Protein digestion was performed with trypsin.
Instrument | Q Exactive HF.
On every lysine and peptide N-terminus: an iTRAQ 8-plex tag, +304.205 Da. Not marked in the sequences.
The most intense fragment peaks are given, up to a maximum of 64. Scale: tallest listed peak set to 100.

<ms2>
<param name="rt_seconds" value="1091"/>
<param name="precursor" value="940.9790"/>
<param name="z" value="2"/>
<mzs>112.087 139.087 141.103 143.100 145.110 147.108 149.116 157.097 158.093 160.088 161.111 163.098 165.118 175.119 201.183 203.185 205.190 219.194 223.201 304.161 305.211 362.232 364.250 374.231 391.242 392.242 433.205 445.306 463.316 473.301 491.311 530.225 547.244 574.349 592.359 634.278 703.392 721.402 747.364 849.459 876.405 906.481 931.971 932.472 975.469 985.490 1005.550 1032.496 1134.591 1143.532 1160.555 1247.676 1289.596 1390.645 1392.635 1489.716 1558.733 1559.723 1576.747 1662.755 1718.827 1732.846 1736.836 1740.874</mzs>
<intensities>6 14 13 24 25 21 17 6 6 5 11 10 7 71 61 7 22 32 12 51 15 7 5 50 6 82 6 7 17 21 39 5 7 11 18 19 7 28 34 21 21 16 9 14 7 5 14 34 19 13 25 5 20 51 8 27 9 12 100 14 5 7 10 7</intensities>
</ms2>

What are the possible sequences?
SVTEQGVELSNEER
Confidence: very strong, 99%

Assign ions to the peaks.
392.242: b1
175.119: y1
1390.645: y12
304.161: y2
491.311: b2
1032.496: y9
747.364: y6
721.402: b4
1489.716: y13
1160.555: y10
876.405: y7
473.301: b2-H2O
849.459: b5
1289.596: y11
1134.591: b8
634.278: y5
592.359: b3
463.316: a2
906.481: b6
305.211: intact tag
932.472: parent-NH3++
1005.550: b7
1143.532: y10-NH3
574.349: b3-H2O
931.971: parent-H2O++
547.244: y4
975.469: y8
703.392: b4-H2O
157.097: internal GV
158.093: y1-NH3
433.205: y3
112.087: imm(R-NH3)
364.250: a1
530.225: y4-NH3
1247.676: b9

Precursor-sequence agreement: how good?
The calculated value is m/z 940.9788, and the resulting error is +0.2 ppm.